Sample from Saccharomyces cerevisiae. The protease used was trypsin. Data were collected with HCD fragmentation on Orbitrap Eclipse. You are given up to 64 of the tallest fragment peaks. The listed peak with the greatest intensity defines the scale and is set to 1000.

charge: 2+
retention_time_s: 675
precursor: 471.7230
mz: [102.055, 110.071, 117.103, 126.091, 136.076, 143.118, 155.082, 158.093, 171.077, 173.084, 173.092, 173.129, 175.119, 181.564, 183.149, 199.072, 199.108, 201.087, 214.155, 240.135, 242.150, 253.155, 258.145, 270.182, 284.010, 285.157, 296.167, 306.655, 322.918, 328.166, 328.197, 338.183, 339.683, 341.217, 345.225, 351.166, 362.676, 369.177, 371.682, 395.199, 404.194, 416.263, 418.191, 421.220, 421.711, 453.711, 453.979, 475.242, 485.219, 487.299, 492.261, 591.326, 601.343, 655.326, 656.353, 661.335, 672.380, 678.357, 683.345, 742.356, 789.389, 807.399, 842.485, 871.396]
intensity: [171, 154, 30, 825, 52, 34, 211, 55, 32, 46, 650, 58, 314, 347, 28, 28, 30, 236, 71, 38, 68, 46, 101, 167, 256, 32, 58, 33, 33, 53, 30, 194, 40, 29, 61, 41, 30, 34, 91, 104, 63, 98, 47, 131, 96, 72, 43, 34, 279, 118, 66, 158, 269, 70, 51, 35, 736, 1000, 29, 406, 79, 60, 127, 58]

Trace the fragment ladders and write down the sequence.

The precursor ion (m/z 471.7230, charge 2+) has a neutral mass of 941.431 Da.

y-ion ladder, read starting at the C-terminus, from H2O plus a proton (19.018):
y1 175.119: +156.101 = R
y2 338.183: +163.064 = Y
y3 485.219: +147.036 = M(+15.99)
y 655.326: +170.107 = possibly A + V, or G + L/I
y 742.356: +87.030 = S
y 871.396: +129.040 = E
Spacing between the final y ion and MH+: 71.04 = A

These steps get as far as AES<170.107>M[Oxidation]YR, leaving the gaps open.

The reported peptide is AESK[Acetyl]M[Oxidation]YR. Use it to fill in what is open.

- K[Acetyl]: calculated 170.106, observed 170.107
The whole peptide comes to 941.428 Da, against 941.431 measured.

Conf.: secure
Annotation:
| m/z | ion |
|---|---|
| 175.119 | y1 |
| 338.183 | y2 |
| 485.219 | y3 |
| 655.326 | y4 |
| 328.166 | y4^2 |
| 742.356 | y5 |
| 371.682 | y5^2 |
| 871.396 | y6 |
| 201.087 | b2 |
| 158.093 | y1-NH3 |
| 421.220 | y3-CH4SO |
| 591.326 | y4-CH4SO |
| 296.167 | y4-CH4SO^2 |
| 678.357 | y5-CH4SO |
| 339.683 | y5-CH4SO^2 |
| 362.676 | y5-H2O^2 |
| 807.399 | y6-CH4SO |
| 173.092 | a2 |
| 102.055 | Imm-E |
| 126.091 | Imm-K(ac)-NH3 |
| 136.076 | Imm-Y |
| 143.118 | Imm-K(ac) |